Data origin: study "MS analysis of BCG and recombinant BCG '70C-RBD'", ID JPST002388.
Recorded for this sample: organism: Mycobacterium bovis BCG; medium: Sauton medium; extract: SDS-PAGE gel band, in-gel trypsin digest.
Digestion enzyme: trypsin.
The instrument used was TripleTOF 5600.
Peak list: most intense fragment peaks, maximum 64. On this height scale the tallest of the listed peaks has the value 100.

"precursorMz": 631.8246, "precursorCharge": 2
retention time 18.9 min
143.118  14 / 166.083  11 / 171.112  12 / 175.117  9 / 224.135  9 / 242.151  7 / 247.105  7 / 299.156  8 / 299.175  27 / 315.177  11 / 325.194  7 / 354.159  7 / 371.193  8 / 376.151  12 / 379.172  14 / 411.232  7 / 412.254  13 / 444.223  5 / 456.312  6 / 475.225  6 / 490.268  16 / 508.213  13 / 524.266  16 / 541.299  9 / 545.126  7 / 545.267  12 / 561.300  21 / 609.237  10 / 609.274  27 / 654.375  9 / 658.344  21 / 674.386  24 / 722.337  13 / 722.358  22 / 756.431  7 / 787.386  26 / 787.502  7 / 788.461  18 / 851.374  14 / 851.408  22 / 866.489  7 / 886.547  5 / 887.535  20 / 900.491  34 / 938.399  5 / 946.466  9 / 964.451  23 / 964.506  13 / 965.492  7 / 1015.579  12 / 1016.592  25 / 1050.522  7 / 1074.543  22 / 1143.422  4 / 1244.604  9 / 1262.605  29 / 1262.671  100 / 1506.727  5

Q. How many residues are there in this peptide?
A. 11 residues.

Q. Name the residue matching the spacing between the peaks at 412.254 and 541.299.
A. They sit 129.045 apart, and that matches glutamate (E) (residue mass 129.043).

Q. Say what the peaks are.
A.
175.117 y1 +R
379.172 y3 +GM[Oxidation]
508.213 y4 +E
609.274 y5 +T
722.358 y6 +L
851.408 y7 +E
964.451 y8 +L
171.112 b2 +GL
299.175 b3 +Q
412.254 b4 +L
541.299 b5 +E
654.375 b6 +L
315.177 y3-CH4SO
444.223 y4-CH4SO
545.267 y5-CH4SO
658.344 y6-CH4SO
787.386 y7-CH4SO
946.466 y8-H2O
1074.543 y9-H2O
524.266 b5-NH3
866.489 b8-H2O
143.118 a2
371.193 int. QLE

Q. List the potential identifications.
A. GLQLELTEGM[Oxidation]R
Reliability: 99%

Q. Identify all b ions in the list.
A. b2, b3, b4, b5 and b6.

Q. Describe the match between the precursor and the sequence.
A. The calculated value is m/z 631.8241, and the resulting error is +0.8 ppm.

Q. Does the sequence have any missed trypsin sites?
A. Missed cleavages: none.

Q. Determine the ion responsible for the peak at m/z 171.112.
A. m/z 171.112, ion b2, the first 2 residues (GL), charge 1+.